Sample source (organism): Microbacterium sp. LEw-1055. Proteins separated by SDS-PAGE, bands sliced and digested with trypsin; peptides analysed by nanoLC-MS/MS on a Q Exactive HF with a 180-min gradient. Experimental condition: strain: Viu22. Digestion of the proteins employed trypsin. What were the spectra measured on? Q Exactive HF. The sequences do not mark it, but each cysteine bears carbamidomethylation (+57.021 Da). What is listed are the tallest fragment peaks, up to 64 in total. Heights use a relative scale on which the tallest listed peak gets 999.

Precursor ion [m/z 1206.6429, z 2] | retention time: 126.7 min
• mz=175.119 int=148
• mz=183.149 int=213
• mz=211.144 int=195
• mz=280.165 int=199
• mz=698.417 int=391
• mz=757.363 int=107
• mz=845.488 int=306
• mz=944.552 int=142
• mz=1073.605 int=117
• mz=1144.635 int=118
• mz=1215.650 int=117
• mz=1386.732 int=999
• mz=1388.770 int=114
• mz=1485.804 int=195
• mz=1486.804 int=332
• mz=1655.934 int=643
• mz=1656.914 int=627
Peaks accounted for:
* 175.12 = y(1) +R
* 698.42 = y(6)
* 845.49 = y(7) +F
* 944.55 = y(8) +V
* 1073.61 = y(9) +E
* 1144.64 = y(10) +A
* 1215.65 = y(11) +A
* 1386.73 = y(13) +GN
* 1485.80 = y(14) +V
* 1655.93 = y(16) +GL
* 757.36 = b(8)
* 183.15 = internal PL-CO
* 211.14 = internal PL
* 1486.80 = y(14) isotope
Hits: {"ESGSPLSVGLVGNAAEVFPELLAR": "90%"}
Formula: C107H174N28O35; Calculated mass: 2411.2696 Da; Backbone bonds with an ion: 10 of 23; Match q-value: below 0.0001; Precursor neutral mass: 2411.271 Da; Order not fixed by the main ion series: E1-V8, G9-L10, G12-N13, P19-A23